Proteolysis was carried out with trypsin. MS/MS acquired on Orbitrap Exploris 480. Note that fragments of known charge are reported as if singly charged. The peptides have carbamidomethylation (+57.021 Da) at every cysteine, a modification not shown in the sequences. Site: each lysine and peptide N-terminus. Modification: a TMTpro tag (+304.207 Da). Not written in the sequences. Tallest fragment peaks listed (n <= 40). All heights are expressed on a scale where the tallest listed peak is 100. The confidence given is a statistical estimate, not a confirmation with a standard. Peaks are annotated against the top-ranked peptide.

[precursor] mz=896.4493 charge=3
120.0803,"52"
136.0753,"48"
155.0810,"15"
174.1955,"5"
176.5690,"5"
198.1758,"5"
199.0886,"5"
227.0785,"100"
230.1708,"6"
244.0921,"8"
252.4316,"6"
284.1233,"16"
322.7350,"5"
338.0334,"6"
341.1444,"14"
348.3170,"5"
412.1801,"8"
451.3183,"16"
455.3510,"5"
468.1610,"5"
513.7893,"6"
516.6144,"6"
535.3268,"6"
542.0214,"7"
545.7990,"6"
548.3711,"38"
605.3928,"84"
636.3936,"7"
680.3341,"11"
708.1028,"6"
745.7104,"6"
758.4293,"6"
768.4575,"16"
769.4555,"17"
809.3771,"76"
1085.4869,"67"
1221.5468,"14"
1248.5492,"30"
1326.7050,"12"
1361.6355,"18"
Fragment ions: 451.3183 is y1; 548.3711 is y2; 605.3928 is y3; 768.4575 is y4; 1326.7050 is y10; 680.3341 is b4; 809.3771 is b5; 1085.4869 is b7; 1248.5492 is b8; 1361.6355 is b9; 155.0810 is int(PG); 244.0921 is int(GEG); 284.1233 is int(PGE); 341.1444 is int(PGEG); 412.1801 is int(PGEGA); 120.0803 is immonium F; 136.0753 is immonium Y
Rank 1: ASGCEFEYLPGEGAFYGPK 0.99
Modifications: only the fixed ones
Formula: C111[13C]14H181N23[15N]4O36S
Theoretical neutral mass: 2686.3234 Da
Error: +1.0 ppm
Cleavages seen: 9 of 18
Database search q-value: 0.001
Order not shown by the fragments: A1-C4, F6-E7, P10-F15